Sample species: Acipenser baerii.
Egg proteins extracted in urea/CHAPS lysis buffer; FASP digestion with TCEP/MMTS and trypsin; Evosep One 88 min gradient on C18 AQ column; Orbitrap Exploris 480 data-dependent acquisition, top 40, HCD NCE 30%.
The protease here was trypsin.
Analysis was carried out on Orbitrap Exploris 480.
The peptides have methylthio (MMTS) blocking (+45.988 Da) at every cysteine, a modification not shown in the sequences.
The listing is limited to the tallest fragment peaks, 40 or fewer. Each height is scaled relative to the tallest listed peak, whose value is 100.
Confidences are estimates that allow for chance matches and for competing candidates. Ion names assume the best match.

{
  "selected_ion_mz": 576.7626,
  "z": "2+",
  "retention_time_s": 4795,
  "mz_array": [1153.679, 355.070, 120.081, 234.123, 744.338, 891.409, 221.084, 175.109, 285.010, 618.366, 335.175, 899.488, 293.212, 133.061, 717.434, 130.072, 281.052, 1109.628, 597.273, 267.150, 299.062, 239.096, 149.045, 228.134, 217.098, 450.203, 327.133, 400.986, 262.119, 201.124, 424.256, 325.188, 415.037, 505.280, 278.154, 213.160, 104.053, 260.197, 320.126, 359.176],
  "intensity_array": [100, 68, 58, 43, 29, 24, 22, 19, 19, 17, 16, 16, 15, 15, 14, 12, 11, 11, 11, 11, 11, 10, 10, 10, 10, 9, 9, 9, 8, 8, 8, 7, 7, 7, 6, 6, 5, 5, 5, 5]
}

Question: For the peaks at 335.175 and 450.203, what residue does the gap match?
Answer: The observed gap, 115.028, agrees with the residue mass of aspartate (D), 115.027.

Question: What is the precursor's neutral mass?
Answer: It comes to 1151.511 Da, via (m/z − 1.00728) × 2.

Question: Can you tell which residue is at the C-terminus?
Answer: Lysine (K).

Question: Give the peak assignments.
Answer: y2 +MK 278.154, y3 +G 335.175, y4 +D 450.203, y5 +F 597.273, y6 +F 744.338, y7 +F 891.409, b2 +NF 262.119, a2 234.123, internal-FDG 320.126, imm. M 104.053, imm. F 120.081

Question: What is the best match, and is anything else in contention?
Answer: NFFFFDGMK (confident)

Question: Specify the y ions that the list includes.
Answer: y2, y3, y4, y5, y6 and y7.

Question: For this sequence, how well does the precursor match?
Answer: The m/z calculates to 576.7628, so the error is -0.3 ppm.